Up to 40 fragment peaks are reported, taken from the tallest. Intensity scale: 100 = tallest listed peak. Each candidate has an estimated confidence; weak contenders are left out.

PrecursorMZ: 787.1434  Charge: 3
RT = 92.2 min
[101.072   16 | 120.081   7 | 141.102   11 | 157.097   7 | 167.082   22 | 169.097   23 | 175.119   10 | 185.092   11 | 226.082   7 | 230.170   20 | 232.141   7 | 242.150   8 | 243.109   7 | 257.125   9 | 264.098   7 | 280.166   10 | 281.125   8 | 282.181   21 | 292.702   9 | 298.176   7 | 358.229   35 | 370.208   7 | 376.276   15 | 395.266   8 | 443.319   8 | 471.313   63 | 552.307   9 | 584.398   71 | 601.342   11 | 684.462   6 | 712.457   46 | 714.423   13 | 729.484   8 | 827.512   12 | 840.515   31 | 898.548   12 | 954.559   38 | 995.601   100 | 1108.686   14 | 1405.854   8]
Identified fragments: 101.072 immonium Q; 141.102 int(PA-CO); 157.097 int(PS-CO); 167.082 int(PS-H2O); 169.097 int(PA); 175.119 y1; 185.092 int(PS); 230.170 intact tag; 232.141 y2; 242.150 int(IQ); 243.109 int(QN); 257.125 int(QQ); 280.166 int(PSL-H2O); 282.181 int(LPA); 298.176 int(PSL); 358.229 b1; 370.208 int(IQQ); 395.266 int(LLPA); 443.319 a2; 471.313 b2; 584.398 b3; 601.342 y5; 684.462 a4; 712.457 b4; 714.423 y6; 827.512 y7; 840.515 b5; 898.548 y8; 954.559 b6; 995.601 y9; 1108.686 y10; 1405.854 y13
Likeliest peptide: [TMT6plex]-QIIQQNPSLLPALLQQIGR
ID confidence: confident
Could also be: n/a
Formula: C103[13C]4H184N29[15N]O29 | Share of listed intensity explained: 91% | Backbone bonds with an ion: 14 of 18 | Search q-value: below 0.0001 | Protein match: UV excision repair protein RAD23 homolog B (Rad23b, P54728) | Residues: 290-308 | Observed mass: 2358.408 Da | Order not fixed by the main ion series: P7-L9, Q15-I17

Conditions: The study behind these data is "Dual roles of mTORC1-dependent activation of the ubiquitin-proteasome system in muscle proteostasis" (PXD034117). The sample derives from Mus musculus. Conditions of this sample: material: skeletal muscle. Proteolysis: trypsin. Note that the instrument was Q Exactive HF.